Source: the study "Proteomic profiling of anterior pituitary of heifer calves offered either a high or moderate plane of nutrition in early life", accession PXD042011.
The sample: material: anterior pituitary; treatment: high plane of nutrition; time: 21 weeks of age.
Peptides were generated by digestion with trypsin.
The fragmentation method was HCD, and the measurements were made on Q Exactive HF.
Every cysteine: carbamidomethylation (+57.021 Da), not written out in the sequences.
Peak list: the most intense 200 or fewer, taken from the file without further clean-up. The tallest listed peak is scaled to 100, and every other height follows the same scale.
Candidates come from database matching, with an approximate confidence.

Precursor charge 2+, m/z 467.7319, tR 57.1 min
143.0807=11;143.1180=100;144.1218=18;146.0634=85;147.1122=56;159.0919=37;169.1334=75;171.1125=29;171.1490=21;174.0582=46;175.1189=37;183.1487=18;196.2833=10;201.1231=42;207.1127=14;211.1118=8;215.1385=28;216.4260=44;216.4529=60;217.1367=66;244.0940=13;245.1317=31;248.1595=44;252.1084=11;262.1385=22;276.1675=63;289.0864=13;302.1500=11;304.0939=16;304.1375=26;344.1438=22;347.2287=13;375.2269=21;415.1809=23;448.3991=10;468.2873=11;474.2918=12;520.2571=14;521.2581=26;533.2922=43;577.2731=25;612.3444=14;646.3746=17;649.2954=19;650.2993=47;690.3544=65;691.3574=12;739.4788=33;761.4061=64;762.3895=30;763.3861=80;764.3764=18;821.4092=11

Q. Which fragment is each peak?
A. y1 = 147.1122 | y2 = 248.1595 | y3 = 347.2287 | y5 = 533.2922 | y6 = 646.3746 | y7 = 761.4061 | b1 = 174.0582 | b2 = 289.0864 | y4-NH3++ = 201.1231 | a1 = 146.0634 | internal-DLD = 344.1438 | internal-DLDA = 415.1809

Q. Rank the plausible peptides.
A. [Acetyl]-MDLDAVTK (0.99)